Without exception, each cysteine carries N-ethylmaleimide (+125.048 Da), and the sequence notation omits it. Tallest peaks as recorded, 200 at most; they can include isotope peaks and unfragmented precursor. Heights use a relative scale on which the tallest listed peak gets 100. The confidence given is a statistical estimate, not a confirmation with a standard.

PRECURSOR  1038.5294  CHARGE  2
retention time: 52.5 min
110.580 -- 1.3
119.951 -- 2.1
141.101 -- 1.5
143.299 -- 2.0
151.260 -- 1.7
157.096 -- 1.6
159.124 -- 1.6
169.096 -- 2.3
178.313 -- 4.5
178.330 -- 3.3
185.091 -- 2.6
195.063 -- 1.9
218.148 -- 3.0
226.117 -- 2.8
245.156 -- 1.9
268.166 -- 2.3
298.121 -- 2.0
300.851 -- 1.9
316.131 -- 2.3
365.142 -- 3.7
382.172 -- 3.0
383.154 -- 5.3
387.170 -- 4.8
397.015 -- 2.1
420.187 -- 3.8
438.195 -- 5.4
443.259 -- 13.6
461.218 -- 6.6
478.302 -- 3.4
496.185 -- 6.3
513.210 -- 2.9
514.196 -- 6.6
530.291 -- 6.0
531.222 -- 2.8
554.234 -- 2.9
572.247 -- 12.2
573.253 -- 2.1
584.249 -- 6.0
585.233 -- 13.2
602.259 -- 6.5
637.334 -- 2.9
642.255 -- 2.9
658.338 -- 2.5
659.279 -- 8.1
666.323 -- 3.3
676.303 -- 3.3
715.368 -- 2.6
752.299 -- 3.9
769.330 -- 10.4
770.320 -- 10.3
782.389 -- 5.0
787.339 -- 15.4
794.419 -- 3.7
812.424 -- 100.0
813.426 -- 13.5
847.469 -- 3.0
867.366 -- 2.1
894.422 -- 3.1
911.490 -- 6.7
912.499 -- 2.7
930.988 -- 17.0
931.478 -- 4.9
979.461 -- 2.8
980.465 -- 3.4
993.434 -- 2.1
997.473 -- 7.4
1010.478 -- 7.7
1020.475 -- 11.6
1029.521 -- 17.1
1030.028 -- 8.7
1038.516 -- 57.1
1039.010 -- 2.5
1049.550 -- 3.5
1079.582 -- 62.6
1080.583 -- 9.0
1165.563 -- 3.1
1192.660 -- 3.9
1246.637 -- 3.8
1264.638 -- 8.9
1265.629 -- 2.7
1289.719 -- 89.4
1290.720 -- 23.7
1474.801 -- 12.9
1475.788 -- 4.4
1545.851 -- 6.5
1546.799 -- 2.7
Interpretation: QSPSMAGQPLPAVPGGASPQAK (confident)
Bonds covered: 13 of 21
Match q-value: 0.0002
Observed mass: 2075.044 Da
Order not shown by the fragments: Q1-S2, P3-M5, P11-A12, G15-A17, P19-Q20, A21-K22
Fragment ions: 218.148 is y2 | 443.259 is y4 | 530.291 is y5 | 715.368 is y8 | 812.424 is y9 | 911.490 is y10 | 1079.582 is y12 | 1192.660 is y13 | 1289.719 is y14 | 1474.801 is y16 | 930.988 is y20++ | 531.222 is b5 | 602.259 is b6 | 659.279 is b7 | 787.339 is b8 | 997.473 is b10 | 1165.563 is b12 | 1264.638 is b13 | 794.419 is y9-H2O | 382.172 is b4-H2O | 383.154 is b4-NH3 | 513.210 is b5-H2O | 514.196 is b5-NH3 | 584.249 is b6-H2O | 585.233 is b6-NH3 | 642.255 is b7-NH3 | 769.330 is b8-H2O | 770.320 is b8-NH3 | 867.366 is b9-NH3 | 979.461 is b10-H2O | 1029.521 is precursor-H2O++ | 141.101 is internal PA-CO | 157.096 is internal SP-CO | 169.096 is internal PA | 185.091 is internal SP | 226.117 is internal QP | 268.166 is internal PAV | 298.121 is internal PSM-H2O | 316.131 is internal PSM | 387.170 is internal PSMA | 478.302 is internal PLPAV | 572.247 is internal PSMAGQ | 573.253 is internal PSMAGQ isotope | 813.426 is y9 isotope | 912.499 is y10 isotope | 980.465 is b10-H2O isotope | 1030.028 is precursor-H2O++ isotope | 1080.583 is y12 isotope | 1290.720 is y14 isotope

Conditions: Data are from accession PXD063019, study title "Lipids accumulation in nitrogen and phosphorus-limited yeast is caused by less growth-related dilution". Species listed for the study: Yarrowia lipolytica and Rhodotorula toruloides. The sample: strain: IFO0880; material: cells; method: label-free data-dependent acquisition, Orbitrap Fusion Lumos. Digestion was done with trypsin. Fragmentation by HCD.